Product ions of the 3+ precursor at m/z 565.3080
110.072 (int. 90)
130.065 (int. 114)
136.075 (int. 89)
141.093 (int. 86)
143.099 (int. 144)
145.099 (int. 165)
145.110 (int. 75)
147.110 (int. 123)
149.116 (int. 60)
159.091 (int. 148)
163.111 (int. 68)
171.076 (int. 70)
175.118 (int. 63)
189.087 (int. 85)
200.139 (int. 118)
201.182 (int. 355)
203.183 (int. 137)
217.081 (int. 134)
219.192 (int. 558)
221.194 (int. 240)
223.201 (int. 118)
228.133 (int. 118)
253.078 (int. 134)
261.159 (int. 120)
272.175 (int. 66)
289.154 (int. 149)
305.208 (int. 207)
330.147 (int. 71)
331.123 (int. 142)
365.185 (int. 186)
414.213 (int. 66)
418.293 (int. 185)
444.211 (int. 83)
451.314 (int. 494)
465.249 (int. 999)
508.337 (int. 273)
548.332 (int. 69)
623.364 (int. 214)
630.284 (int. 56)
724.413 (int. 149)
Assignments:
mz,ion
451.31,y1 +K[iTRAQ8plex]
508.34,y2 +G
623.36,y3 +D
724.41,y4 +T
217.08,b2 +TD
331.12,b3 +N
444.21,b4 +L
630.28,b5 +W
189.09,a2
414.21,internal NLW
159.09,imm(W)
What it could be:
  TDNLWLNLTDGK[iTRAQ8plex] | secure, 99%
Theoretical neutral mass: 1692.8990 Da
Backbone bonds with an ion: 8 of 11
Measured neutral mass: 1692.902 Da
Order taken from the database: T1-D2, L6-L8

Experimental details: This sample is of Penaeus vannamei origin. Proteolytic enzyme: trypsin. MS instrument: Q Exactive HF.